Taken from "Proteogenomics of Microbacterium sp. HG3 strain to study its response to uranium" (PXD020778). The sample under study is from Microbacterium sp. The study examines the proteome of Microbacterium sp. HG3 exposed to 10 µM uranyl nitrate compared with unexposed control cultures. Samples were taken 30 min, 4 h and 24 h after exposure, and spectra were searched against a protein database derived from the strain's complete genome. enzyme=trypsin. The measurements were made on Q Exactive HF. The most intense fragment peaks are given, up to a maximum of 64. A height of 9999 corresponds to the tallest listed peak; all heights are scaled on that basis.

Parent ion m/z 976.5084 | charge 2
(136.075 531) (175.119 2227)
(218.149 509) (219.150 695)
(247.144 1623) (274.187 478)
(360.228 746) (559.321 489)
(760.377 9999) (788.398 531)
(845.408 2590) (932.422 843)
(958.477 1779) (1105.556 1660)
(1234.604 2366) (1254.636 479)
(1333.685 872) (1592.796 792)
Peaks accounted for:
175.12: y1+
274.19: y2+
559.32: y5+
788.40: y7+
845.41: y8+
958.48: y9+
1105.56: y10+
1234.60: y11+
1333.69: y12+
1592.80: y15+
247.14: b2+
360.23: b3+
219.15: a2+
Possible sequences:
* VFLASTVEFLGNDVGEVR [very high, 99%]
Share of listed intensity explained: 58%; Bonds covered: 11 of 17; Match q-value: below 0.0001